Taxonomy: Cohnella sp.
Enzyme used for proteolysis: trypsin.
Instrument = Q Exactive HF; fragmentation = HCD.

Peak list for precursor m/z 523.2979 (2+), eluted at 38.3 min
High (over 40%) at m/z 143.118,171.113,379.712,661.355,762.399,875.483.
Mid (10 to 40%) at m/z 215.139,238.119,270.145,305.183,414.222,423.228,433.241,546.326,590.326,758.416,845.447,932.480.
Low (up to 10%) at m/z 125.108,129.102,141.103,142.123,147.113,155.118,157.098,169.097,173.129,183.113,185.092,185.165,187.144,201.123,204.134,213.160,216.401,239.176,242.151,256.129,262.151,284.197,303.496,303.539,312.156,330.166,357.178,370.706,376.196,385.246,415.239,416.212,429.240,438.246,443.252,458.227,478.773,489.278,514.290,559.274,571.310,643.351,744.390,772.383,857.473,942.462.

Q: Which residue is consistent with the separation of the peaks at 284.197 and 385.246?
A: The residue mass of threonine (T) is 101.048, which matches the gap of 101.049.

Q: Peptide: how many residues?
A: 10 residues.

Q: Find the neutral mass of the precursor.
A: 1044.581 Da, from (m/z − 1.00728) × 2.

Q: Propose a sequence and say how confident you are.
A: AVLTDIQTGK [99%]

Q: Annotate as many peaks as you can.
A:
ion	m/z
a2	143.118
b2	171.113
y8	875.483
y7	762.399
y6	661.355
y5	546.326
y3	305.183
LT internal	215.139
y4	433.241
y8-H2O 2+	429.240
LT-CO internal	187.144
y8-H2O	857.473
b3	284.197
LTD internal	330.166
y8 2+	438.246
y4-NH3	416.212
y9-H2O 2+	478.773
y2	204.134
precursor-H2O 2+	514.290
y7-H2O	744.390
DIQ internal	357.178
TDIQ internal	458.227
IQ internal	242.151
LTD-H2O internal	312.156
y1-H2O	129.102
VL-CO internal	185.165
LTDI internal	443.252
VL internal	213.160
y1	147.113
b4	385.246
Likely co-fragmented peptide: LSSPATLNSR (2+, m/z 523.29): b2 201.123, y2 262.151, y3 376.196, y4 489.278, y5 590.326, y7 758.416, y8 845.447, y9 932.480